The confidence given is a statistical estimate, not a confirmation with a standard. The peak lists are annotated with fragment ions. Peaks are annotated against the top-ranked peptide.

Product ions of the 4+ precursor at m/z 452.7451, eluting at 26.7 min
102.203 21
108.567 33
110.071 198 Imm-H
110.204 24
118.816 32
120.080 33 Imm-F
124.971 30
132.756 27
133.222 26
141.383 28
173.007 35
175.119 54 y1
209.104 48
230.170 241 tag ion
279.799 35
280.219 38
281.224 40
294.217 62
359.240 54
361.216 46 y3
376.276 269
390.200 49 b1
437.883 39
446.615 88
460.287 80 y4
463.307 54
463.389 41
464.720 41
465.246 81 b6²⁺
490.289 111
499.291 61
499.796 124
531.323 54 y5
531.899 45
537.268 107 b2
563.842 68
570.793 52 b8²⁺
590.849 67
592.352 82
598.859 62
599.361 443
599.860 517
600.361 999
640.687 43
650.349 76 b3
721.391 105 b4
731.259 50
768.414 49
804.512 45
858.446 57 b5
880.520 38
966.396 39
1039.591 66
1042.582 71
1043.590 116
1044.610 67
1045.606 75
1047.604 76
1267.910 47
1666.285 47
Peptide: (tmt)-C(cam)FLAHAPNHAVVSR, high, 99%
Mods: a TMT 6/10/11-plex tag on the N-terminus and carbamidomethylation on C1; Monoisotopic mass: 1806.9514 Da; Share of listed intensity explained: 22%; Organism: Felis catus; Stretches of unproven order: P7-N8, V12-S13

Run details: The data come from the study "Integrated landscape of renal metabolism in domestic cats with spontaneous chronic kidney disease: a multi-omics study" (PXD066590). The specimen is from Felis catus. Protein cleavage by trypsin. MS used: Orbitrap Fusion Lumos.